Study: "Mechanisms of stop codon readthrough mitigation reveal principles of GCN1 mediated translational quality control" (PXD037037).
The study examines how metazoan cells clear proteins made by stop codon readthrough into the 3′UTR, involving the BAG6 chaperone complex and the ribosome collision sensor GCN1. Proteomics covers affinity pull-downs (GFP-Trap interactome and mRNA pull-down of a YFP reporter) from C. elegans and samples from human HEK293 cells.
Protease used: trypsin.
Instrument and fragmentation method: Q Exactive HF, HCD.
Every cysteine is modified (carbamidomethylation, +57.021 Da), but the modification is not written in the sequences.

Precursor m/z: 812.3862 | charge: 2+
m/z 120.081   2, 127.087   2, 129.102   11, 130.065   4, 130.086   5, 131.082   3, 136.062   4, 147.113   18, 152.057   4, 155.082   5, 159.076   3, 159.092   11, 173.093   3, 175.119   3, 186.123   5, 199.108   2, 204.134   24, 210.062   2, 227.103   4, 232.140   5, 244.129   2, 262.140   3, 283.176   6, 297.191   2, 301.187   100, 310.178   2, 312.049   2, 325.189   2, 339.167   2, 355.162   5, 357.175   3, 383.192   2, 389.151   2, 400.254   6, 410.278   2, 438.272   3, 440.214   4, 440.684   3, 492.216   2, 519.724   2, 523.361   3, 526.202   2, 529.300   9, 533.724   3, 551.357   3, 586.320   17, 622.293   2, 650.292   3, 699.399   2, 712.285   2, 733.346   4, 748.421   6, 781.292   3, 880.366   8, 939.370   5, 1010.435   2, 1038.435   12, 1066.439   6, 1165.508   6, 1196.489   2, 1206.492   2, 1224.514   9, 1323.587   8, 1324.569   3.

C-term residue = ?
K, lysine.

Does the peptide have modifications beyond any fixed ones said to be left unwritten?
Nope.

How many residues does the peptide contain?
14 residues long.

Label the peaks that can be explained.
y1 147.113, y2 204.134, y3 301.187, y4 400.254, y12^2 733.346, b2 159.076, b6 650.292, b8 939.370, b9 1038.435, b9^2 519.724, b10 1224.514, b11 1323.587, y1-18 129.102, y1-17 130.086, y2-18 186.123, y3-18 283.176, b10-18 1206.492, a2 131.082, a6 622.293, a9 1010.435, int(PG-28) 127.087, int(PG) 155.082, int(PE-28) 199.108, int(PE) 227.103, int(PEQ) 355.162, int(CEV) 389.151, int(PEQHCE) 781.292, imm(W) 159.092

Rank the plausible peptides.
1. SAPEQHCEVWVPGK	0.99

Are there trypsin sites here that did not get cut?
None were missed.

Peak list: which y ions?
y1, y2, y3, y4 and y12.

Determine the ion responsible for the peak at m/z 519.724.
Ion: b9^2. m/z: 519.724. Corresponds to the first 9 residues (SAPEQHCEV), charge 2+.

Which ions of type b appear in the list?
b2, b6, b8, b9, b10 and b11.